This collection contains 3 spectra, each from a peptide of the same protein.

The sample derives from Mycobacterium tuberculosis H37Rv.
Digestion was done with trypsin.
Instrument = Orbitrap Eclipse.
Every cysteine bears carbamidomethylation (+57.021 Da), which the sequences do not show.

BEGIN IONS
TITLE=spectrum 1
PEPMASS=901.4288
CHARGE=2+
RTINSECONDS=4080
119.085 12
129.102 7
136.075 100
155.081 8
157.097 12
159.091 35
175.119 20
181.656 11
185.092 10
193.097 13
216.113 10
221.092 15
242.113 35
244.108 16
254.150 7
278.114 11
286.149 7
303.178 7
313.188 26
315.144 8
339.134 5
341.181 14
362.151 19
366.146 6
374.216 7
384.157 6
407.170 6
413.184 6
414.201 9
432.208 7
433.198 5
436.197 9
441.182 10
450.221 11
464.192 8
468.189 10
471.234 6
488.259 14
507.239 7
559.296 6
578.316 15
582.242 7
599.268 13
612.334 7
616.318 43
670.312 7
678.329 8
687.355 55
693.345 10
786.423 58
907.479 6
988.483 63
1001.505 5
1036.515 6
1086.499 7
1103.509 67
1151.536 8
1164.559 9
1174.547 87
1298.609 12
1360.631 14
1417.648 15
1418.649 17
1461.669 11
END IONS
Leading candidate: SPGVYFDETIDKSTDK
Confidence in the match: 0.99
Other possibilities: none
Ions assigned:
mz,ion
450.221,y4
578.316,y5 +K
693.345,y6 +D
907.479,y8 +TI
1036.515,y9 +E
1151.536,y10 +D
1298.609,y11 +F
1461.669,y12 +Y
185.092,b2 +SP
242.113,b3 +G
341.181,b4 +V
129.102,y1-H2O
432.208,y4-H2O
433.198,y4-NH3
157.097,a2
313.188,a4
254.150,internal-PGV
136.075,immonium Y
Apparently also in the isolation window: YGYGWADSDVAGANAQR [z=2] - y1 175.119, b2 221.092, y2 303.178, y3 374.216, b3 384.157, y4 488.259, y5 559.296, y6 616.318, y7 687.355, y8 786.423, y10 988.483, y11 1103.509, y12 1174.547, y13 1360.631, y14 1417.648

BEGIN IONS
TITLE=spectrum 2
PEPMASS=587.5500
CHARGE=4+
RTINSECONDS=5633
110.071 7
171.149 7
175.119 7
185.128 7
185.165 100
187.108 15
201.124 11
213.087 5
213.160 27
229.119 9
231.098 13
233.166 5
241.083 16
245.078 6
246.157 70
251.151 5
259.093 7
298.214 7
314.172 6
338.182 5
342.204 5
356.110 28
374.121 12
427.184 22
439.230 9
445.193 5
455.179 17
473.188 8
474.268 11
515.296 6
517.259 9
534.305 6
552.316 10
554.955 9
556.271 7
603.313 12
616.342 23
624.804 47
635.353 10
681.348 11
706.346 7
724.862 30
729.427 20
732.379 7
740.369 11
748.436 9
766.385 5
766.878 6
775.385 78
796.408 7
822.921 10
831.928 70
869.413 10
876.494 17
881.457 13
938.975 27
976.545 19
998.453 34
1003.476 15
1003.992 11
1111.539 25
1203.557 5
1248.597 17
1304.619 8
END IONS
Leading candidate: LVEEDVLTSIHIEEHEIDAR
Confidence in the match: 0.99
Other possibilities: none
Ions assigned:
mz,ion
175.119,y1 +R
246.157,y2 +A
474.268,y4 +ID
603.313,y5 +E
740.369,y6 +H
869.413,y7 +E
998.453,y8 +E
1111.539,y9 +I
556.271,y9²⁺
1248.597,y10 +H
624.804,y10²⁺
681.348,y11²⁺ +I
724.862,y12²⁺ +S
775.385,y13²⁺ +T
517.259,y13³⁺
831.928,y14²⁺ +L
554.955,y14³⁺
881.457,y15²⁺ +V
938.975,y16²⁺ +D
213.160,b2 +LV
342.204,b3 +E
766.385,y13-H2O²⁺
766.878,y13-NH3²⁺
822.921,y14-H2O²⁺
185.165,a2
201.124,internal-SI
229.119,internal-VE
231.098,internal-EE-CO
241.083,internal-EE-H2O
245.078,internal-ED
251.151,internal-IH
259.093,internal-EE
338.182,internal-SIH
356.110,internal-EED-H2O
374.121,internal-EED
439.230,internal-TSIH
473.188,internal-VEED
110.071,immonium H
Apparently also in the isolation window: LALFLTTPAAR [z=2] - b2 185.128, b3 298.214, y5 515.296, y6 616.342, y7 729.427, y8 876.494

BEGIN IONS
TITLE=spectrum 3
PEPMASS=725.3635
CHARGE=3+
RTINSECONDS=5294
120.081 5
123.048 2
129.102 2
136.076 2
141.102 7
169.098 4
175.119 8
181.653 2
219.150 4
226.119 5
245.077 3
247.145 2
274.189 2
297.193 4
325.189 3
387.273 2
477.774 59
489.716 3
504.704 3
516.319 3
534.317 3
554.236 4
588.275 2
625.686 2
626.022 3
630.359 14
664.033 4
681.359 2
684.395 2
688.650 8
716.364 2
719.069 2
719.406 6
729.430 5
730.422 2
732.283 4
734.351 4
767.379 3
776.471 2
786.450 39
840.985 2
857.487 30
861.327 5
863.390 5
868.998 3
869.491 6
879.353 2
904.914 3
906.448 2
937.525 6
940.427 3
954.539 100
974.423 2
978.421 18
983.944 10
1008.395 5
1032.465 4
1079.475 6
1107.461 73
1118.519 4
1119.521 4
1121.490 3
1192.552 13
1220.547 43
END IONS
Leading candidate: VFSREDEDELPAGVNELVR
Confidence in the match: 0.99
Other possibilities: none
Ions assigned:
mz,ion
175.119,y1 +R
274.189,y2 +V
387.273,y3 +L
516.319,y4 +E
630.359,y5 +N
729.430,y6 +V
786.450,y7 +G
857.487,y8 +A
954.539,y9 +P
477.774,y9²⁺
534.317,y10²⁺ +L
247.145,b2 +VF
734.351,b6
863.390,b7 +E
978.421,b8 +D
489.716,b8²⁺
1107.461,b9 +E
554.236,b9²⁺
1220.547,b10 +L
219.150,a2
1079.475,a9
1192.552,a10
141.102,internal-PA-CO
169.098,internal-PA
226.119,internal-PAG
245.077,internal-ED
325.189,internal-PAGV
120.081,immonium F

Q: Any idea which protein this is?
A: DNA-directed RNA polymerase subunit beta (rpoB, P9WGY9).

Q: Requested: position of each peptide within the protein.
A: SPGVYFDETIDKSTDK (182-197), LVEEDVLTSIHIEEHEIDAR (741-760), VFSREDEDELPAGVNELVR (852-870).

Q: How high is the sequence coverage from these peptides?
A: Covered: 55 of 1178 residues = 5%.